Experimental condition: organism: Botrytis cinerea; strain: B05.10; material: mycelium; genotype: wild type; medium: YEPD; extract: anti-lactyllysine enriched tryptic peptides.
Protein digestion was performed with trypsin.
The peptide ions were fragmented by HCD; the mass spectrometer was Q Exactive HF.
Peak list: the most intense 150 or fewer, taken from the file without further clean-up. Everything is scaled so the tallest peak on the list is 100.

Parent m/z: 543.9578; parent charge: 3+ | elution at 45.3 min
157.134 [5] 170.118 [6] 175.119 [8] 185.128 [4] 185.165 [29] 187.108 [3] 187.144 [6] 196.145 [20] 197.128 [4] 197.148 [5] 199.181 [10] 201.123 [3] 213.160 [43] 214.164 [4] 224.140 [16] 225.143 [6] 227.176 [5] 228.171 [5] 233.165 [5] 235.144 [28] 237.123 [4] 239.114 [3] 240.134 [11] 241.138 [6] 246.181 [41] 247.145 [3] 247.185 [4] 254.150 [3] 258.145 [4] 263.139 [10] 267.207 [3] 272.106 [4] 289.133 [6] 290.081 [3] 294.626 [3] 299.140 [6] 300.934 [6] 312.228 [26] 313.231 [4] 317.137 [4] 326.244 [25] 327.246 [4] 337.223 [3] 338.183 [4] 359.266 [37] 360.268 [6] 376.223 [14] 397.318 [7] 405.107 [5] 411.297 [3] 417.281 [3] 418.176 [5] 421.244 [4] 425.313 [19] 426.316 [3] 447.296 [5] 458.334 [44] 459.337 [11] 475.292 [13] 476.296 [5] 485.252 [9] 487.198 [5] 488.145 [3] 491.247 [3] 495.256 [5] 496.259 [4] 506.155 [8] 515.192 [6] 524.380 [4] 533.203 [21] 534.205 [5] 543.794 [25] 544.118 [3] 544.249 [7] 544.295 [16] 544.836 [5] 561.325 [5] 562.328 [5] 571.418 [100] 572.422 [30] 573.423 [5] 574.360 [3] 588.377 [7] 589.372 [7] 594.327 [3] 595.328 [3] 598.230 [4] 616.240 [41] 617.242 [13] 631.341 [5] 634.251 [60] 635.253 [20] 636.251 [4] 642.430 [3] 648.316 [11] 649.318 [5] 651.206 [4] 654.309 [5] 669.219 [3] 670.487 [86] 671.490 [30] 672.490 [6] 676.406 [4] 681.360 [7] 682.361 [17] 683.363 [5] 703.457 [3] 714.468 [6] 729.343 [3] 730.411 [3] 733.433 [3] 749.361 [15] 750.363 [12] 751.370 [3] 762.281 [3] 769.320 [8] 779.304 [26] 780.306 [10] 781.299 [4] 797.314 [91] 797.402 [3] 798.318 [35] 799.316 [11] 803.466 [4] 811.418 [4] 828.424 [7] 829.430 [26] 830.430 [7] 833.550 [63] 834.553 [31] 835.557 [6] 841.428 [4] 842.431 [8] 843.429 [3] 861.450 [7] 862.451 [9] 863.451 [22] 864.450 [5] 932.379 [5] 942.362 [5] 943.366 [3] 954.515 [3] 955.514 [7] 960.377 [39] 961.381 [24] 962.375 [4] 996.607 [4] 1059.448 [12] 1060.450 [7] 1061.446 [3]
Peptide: KC(cam)EDTYYVLVIVK [0.99]
Mods: carbamidomethylation on C2
Monoisotopic mass: 1628.8484 Da
Precursor mass error: +2.0 ppm
Share of listed intensity explained: 68%
Backbone bonds with an ion: 10 of 12
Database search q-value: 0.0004
Order not fixed by the main ion series: K1-C2, V12-K13
Fragment annotation:
| m/z | ion |
|---|---|
| 571.42 | y5 |
| 797.31 | b6 |
| 670.49 | y6 |
| 833.55 | y7 |
| 634.25 | b5 |
| 458.33 | y4 |
| 213.16 | VL internal |
| 246.18 | y2 |
| 616.24 | b5-H2O |
| 960.38 | b7 |
| 359.27 | y3 |
| 798.32 | b6 13C |
| 834.55 | y7 13C |
| 572.42 | y5 13C |
| 671.49 | y6 13C |
| 185.17 | VL-CO internal |
| 235.14 | YV-CO internal |
| 312.23 | VLV internal |
| 779.30 | b6-H2O |
| 326.24 | LVI internal |
| 961.38 | b7 13C |
| 533.20 | b4 |
| 635.25 | b5 13C |
| 425.31 | VLVI internal |
| 376.22 | YVL internal |
| 475.29 | YVLV internal |
| 617.24 | b5-H2O 13C |
| 1059.45 | b8 |
| 459.34 | y4 13C |
| 799.32 | b6 13C2 |
| 780.31 | b6-H2O 13C |
| 263.14 | YV internal |
| 769.32 | a6 |
| 506.16 | C(cam)EDT internal |
| 1060.45 | b8 13C |
| 360.27 | y3 13C |
| 835.56 | y7 13C2 |
| 515.19 | b4-H2O |
| 289.13 | b2 |
| 672.49 | y6 13C2 |
| 573.42 | y5 13C2 |
| 228.17 | y2-H2O |
| 942.36 | b7-H2O |
| 418.18 | b3 |
| 476.30 | YVLV internal 13C |
| 405.11 | C(cam)ED internal |
| 932.38 | a7 |
| 534.21 | b4 13C |
| 327.25 | LVI internal 13C |
| 313.23 | VLV internal 13C |
| 272.11 | b2-NH3 |
| 247.19 | y2 13C |
| 996.61 | y8 |
| 636.25 | b5 13C2 |
| 214.16 | VL internal 13C |
| 426.32 | VLVI internal 13C |
| 417.28 | y7^2 |
| 290.08 | C(cam)E internal |
| 943.37 | b7-H2O 13C |
| 1061.45 | b8 13C2 |